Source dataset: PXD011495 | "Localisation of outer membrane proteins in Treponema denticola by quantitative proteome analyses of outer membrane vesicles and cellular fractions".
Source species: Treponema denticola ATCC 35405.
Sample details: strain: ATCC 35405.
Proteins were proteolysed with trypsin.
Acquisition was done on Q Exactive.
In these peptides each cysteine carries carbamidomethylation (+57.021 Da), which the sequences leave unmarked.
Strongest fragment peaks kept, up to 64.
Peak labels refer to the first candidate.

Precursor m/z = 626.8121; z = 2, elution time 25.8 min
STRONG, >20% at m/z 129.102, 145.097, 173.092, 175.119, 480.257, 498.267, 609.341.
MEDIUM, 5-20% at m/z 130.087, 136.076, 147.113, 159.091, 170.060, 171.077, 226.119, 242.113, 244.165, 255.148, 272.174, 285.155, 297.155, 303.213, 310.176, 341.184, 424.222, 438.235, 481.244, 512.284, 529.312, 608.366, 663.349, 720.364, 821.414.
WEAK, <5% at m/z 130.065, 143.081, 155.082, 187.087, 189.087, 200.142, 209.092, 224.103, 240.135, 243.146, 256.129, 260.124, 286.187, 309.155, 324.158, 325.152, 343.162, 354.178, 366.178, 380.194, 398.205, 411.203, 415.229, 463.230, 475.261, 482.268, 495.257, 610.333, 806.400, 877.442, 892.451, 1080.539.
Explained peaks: 310.176 -> y2 | 424.222 -> y3 | 495.257 -> y4 | 663.349 -> y6 | 720.364 -> y7 | 821.414 -> y8 | 892.451 -> y9 | 1080.539 -> y11 | 173.092 -> b2 | 260.124 -> b3 | 155.082 -> b2-H2O | 242.113 -> b3-H2O | 343.162 -> b4-H2O | 145.097 -> a2 | 226.119 -> int. GPA | 240.135 -> int. PAA | 256.129 -> int. TGP | 297.155 -> int. GPAA | 354.178 -> int. PAAN | 136.076 -> immonium Y
Proposed peptide: TASTATGPAANKY (0.99)
Modified residues: none; Elemental formula: C53H85N15O20; Precursor mass error: +0.1 ppm; Matched intensity: 26%; Bonds covered: 9 of 12; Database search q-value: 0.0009; Protein's organism: Treponema denticola; Observed mass: 1251.610 Da; Cleavage: one end was not made by the enzyme; Order not shown by the fragments: T1-A2, P8-A9, K12-Y13